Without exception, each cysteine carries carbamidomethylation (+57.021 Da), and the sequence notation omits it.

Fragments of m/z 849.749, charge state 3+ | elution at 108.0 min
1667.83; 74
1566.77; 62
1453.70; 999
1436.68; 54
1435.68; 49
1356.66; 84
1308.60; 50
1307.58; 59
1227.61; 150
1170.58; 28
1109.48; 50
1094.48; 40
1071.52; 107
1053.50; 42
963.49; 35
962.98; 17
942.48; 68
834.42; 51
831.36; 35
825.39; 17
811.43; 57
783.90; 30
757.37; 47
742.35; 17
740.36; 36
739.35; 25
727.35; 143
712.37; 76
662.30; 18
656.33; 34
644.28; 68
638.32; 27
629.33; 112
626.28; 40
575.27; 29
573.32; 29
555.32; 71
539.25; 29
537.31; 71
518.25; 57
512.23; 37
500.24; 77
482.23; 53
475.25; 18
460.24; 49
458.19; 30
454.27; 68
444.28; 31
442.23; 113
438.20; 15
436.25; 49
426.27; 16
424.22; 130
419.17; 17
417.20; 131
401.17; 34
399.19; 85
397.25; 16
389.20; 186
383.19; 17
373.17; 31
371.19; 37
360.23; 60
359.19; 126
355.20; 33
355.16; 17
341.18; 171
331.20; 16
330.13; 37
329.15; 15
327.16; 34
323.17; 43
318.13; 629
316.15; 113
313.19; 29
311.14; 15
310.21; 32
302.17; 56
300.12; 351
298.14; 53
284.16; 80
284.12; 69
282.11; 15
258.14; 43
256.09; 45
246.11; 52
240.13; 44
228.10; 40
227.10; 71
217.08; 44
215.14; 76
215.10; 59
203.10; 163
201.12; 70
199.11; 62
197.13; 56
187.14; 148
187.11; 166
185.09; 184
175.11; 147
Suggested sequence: unassigned

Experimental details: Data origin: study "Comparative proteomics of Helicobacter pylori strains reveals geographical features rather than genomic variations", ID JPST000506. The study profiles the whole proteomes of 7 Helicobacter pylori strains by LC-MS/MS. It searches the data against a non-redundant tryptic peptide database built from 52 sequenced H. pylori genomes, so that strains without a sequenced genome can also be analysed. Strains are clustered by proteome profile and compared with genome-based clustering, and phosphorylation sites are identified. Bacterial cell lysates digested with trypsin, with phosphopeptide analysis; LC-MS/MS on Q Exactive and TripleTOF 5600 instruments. Experimental condition: organism: Helicobacter pylori. The proteins were cleaved with trypsin.